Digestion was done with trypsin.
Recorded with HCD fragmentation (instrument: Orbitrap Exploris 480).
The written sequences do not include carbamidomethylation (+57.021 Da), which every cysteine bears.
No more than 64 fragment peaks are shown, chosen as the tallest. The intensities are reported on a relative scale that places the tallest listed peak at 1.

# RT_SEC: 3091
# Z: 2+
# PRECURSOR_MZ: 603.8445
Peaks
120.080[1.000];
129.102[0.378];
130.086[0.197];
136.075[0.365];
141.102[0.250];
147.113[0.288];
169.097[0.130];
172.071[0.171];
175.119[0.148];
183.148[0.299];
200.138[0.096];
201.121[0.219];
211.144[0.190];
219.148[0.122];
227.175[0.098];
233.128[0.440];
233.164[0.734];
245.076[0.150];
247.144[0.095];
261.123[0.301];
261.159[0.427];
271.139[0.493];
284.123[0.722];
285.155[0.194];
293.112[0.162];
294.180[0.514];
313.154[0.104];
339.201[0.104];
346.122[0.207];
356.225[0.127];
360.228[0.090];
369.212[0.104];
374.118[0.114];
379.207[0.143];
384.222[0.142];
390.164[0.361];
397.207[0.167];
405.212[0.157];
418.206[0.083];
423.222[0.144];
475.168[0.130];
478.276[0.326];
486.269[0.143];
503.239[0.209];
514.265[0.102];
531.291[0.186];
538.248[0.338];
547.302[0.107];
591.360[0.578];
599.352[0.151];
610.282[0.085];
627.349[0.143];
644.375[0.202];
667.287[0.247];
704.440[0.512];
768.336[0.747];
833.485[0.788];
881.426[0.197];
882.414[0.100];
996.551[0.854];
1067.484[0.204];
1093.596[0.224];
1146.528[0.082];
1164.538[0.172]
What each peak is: {"y1 +R": 175.119, "y3 +FG": 379.207, "y4 +V": 478.276, "y5 +I": 591.360, "y6 +I": 704.440, "y7 +E": 833.485, "y8 +Y": 996.551, "y9 +P": 1093.596, "y9^2": 547.302, "b2 +LP": 211.144, "a2": 183.148, "PYE internal": 390.164, "F immonium": 120.080, "Y immonium": 136.075}
Potential peptides:
  LPYEIIVFGR: high
Modifications: none
Molecular formula: C59H91N13O14
Backbone bonds with an ion: 8 of 9
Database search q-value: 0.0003
Probably mixed in: LFVGNLPADITEDEFK [z=3] - y1 147.113, b2 261.159, y2 294.180, b3 360.228, y3 423.222, b5 531.291, y4 538.248, b6 644.375, y5 667.287, y6 768.336, y7 881.426, y9 1067.484, y10 1164.538